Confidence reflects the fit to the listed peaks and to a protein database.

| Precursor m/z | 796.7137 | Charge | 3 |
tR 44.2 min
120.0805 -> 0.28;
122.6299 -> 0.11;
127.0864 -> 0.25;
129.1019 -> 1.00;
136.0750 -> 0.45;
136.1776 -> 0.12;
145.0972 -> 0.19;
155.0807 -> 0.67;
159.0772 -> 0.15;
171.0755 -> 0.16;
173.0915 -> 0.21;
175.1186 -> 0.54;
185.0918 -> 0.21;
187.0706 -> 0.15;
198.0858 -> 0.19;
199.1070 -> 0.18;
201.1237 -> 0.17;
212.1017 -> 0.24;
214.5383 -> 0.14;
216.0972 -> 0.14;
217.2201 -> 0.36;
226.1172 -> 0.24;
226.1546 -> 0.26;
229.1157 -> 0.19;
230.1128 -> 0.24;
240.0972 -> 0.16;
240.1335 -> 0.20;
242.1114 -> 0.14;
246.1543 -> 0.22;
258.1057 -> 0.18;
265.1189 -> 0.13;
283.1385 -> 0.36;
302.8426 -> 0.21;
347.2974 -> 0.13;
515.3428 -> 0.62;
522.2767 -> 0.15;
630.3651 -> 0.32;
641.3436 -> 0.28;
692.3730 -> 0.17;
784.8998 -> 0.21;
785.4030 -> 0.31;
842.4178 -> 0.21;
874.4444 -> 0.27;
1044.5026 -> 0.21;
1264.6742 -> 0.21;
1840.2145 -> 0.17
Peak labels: 175.1186 -> y1 +R; 246.1543 -> y2 +A; 515.3428 -> y4 +IR; 630.3651 -> y5 +D; 641.3436 -> y12++; 784.8998 -> y15++ +GET; 842.4178 -> y16++ +D; 1044.5026 -> y20++; 173.0915 -> b2 +AT; 1264.6742 -> y12-NH3; 155.0807 -> b2-H2O; 283.1385 -> b3-H2O; 145.0972 -> a2; 212.1017 -> internal-AAS-H2O; 230.1128 -> internal-AAS; 240.1335 -> internal-PAA; 785.4030 -> y15++ iso1
Potential peptides:
1) ATQSTTDDGETPAASPLDDIRAR	90%
Backbone bonds with an ion: 9 of 22 | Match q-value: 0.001 | Protein: rRNA biogenesis protein RRP36 (ALT_0893, A0AAN5YP03) | Neutral mass: 2387.119 Da | Order not fixed by the main ion series: A1-T2, S4-D7, G9-T11, P12-D18, I20-R21

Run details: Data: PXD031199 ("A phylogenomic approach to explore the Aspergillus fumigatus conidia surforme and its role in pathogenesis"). Trypsin shaving of 1e9 conidia for 5 min at 37 C, filtered, acidified, dried; nanoLC (C18, 90 min gradient) on Q Exactive HF, Top15 DDA, positive mode. Conditions of this sample: material: conidial surface peptides (trypsin shaving); medium: potato dextrose agar. Digest: trypsin. Instrument = Q Exactive HF.